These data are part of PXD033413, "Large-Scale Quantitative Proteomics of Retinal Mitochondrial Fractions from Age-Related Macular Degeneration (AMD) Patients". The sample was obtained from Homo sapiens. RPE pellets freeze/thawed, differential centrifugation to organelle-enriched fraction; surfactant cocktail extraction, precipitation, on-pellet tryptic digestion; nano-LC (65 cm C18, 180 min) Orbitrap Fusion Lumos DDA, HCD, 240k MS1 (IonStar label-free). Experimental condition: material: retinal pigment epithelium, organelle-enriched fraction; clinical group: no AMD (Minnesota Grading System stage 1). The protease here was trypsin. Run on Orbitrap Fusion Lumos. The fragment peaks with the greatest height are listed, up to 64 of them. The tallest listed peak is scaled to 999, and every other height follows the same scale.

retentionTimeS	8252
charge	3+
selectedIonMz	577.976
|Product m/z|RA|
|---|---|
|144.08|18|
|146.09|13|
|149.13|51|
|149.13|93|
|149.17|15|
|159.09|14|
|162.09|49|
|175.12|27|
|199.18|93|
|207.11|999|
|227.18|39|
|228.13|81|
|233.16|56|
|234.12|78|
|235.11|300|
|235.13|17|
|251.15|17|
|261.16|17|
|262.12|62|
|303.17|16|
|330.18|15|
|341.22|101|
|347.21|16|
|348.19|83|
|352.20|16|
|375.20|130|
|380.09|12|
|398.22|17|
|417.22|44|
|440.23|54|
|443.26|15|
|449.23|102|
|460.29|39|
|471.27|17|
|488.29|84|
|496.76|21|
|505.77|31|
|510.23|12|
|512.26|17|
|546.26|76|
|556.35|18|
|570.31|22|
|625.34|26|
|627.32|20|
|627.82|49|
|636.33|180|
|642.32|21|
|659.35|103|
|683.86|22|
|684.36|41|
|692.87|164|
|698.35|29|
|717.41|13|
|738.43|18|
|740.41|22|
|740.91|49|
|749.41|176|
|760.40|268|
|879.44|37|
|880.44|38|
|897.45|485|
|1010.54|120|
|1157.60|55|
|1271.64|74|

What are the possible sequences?
SFLINFIHTLENQR
Posterior probability: 99%

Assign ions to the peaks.
207.11 = a2 | 897.45 = y7 | 235.11 = b2 | 760.40 = y6 | 636.33 = y10²⁺ | 749.41 = y12²⁺ | 692.87 = y11²⁺ | 375.20 = internal-INF | 1010.54 = y8 | 659.35 = y5 | 449.23 = y7²⁺ | 341.22 = internal-LIN | 199.18 = internal-LI-CO | 488.29 = internal-FLIN | 348.19 = b3 | 228.13 = internal-IN | 234.12 = internal-NF-CO | 546.26 = y4 | 1271.64 = y10 | 262.12 = internal-NF | 233.16 = internal-FL-CO | 1157.60 = y9 | 440.23 = y7-H2O²⁺ | 627.82 = y10-NH3²⁺ | 417.22 = y3 | 227.18 = internal-LI | 880.44 = y7-H2O 13C | 879.44 = y7-H2O | 505.77 = y8²⁺ | 175.12 = y1 | 740.41 = y12-H2O²⁺ | 683.86 = y11-H2O²⁺ | 642.32 = y5-NH3 | 496.76 = y8-H2O²⁺ | 627.32 = y10-H2O²⁺ | 512.26 = internal-NFIH | 398.22 = internal-FIH | 251.15 = internal-IH | 261.16 = internal-FL | 352.20 = internal-IHT | 303.17 = y2 | 443.26 = b4-H2O

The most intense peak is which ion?
The m/z 207.11 peak is a2, meaning the first 2 residues (SF), charge 1+, minus CO.

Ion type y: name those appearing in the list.
y1, y2, y3, y4, y5, y6, y7, y8, y9, y10, y11 and y12.

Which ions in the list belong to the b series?
b2 and b3.

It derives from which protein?
Plexin-B2 (PLXNB2, O15031), residues 1327 to 1340.